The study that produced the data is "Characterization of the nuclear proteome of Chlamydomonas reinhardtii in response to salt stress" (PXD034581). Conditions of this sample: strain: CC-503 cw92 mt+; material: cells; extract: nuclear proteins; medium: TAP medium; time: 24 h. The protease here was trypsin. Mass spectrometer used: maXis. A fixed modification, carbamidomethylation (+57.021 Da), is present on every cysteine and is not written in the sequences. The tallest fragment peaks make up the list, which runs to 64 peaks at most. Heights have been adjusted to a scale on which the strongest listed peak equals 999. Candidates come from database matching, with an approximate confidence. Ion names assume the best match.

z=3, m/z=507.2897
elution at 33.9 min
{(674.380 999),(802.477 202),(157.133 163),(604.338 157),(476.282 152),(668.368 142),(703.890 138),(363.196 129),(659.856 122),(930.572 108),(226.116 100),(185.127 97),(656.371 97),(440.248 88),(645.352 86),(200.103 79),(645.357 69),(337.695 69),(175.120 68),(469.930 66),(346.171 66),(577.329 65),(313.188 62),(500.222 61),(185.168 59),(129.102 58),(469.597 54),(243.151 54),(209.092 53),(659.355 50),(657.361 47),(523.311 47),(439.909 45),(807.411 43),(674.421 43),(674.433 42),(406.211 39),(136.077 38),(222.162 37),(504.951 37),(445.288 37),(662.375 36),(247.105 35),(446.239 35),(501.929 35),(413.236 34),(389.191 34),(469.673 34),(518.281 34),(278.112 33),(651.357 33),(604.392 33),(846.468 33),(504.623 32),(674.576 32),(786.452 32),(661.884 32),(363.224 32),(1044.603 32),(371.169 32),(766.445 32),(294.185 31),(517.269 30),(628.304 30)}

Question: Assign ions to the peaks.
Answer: y1 (175.120); y3 (363.196); y4 (476.282); y5 (577.329); y6 (674.380); y6++ (337.695); y7 (802.477); y8 (930.572); y10++ (604.338); y11++ (668.368); y12++ (703.890); y12+++ (469.597); b2 (185.127); b3 (313.188); b7 (846.468); b9 (1044.603); y3-NH3 (346.171); y6-H2O (656.371); y6-NH3 (657.361); y11-H2O++ (659.355); y11-NH3++ (659.856); a2 (157.133); internal-AQ (200.103); internal-YN (278.112); internal-YNK (406.211); internal-PTLT (413.236); immonium Y (136.077); y12+++ M+1 (469.930)

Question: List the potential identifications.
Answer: LAQYNKKPTLTSR
Confidence: 0.99